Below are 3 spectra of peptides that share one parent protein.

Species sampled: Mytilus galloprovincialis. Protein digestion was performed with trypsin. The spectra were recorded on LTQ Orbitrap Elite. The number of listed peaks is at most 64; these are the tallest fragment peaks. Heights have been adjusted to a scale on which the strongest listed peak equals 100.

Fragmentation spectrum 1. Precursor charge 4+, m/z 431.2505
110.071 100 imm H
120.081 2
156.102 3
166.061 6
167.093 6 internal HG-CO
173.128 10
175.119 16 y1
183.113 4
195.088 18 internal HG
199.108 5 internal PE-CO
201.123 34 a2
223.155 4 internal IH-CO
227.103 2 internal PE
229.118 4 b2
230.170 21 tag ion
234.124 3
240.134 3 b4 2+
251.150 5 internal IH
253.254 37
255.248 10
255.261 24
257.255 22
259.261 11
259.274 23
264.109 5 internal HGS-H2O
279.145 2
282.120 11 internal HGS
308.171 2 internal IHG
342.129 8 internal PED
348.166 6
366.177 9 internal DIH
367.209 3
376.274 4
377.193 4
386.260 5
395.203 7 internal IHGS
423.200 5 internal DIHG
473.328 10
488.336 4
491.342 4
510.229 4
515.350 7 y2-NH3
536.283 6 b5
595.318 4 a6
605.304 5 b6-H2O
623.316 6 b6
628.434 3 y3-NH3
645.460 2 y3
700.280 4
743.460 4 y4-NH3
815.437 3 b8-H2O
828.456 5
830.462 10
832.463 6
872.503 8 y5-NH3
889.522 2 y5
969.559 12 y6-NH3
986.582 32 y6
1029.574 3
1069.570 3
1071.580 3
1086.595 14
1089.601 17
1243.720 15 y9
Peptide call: LDIHGSLPEDLK(+229.16)R, probability 98%

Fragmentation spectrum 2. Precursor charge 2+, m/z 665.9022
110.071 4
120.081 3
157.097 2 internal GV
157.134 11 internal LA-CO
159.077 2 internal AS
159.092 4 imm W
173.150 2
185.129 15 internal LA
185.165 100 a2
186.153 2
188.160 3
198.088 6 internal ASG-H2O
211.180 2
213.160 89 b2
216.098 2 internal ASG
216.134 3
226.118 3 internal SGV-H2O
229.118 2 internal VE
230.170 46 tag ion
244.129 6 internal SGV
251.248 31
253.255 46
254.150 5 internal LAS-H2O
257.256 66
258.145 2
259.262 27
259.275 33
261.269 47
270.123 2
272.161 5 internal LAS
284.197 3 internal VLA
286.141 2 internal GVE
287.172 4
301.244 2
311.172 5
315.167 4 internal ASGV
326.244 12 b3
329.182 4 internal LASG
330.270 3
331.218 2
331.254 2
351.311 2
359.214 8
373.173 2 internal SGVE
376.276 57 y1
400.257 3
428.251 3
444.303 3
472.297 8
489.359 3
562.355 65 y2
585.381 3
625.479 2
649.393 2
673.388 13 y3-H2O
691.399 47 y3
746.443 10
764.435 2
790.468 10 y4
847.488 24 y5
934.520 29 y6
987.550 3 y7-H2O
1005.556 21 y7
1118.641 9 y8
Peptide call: LVLASGVEWK(+229.16), probability 99%

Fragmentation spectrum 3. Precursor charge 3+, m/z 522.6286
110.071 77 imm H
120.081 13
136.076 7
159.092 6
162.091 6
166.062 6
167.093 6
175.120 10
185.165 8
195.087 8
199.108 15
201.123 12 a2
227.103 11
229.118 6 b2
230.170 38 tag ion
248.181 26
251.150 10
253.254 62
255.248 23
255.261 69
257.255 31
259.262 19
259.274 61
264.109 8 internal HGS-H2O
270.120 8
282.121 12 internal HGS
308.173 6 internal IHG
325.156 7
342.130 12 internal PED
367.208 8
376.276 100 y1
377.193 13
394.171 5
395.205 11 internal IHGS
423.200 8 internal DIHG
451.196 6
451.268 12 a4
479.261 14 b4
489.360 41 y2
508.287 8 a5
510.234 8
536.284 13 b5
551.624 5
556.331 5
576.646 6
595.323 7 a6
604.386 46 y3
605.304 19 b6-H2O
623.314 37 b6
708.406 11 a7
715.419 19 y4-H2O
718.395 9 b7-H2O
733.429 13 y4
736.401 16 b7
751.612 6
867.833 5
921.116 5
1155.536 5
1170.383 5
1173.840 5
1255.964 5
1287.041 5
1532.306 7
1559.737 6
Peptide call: LDIHGSLPEDLK(+229.16), probability 99%

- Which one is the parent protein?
  Arachidonate 5-lipoxygenase (MGAL_10B037563, A0A8B6EVT8).

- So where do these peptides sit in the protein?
  LVLASGVEWK (185-194), LDIHGSLPEDLK (429-440), LDIHGSLPEDLKR (429-441).

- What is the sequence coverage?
  They account for 23 of the protein's 660 residues (3%).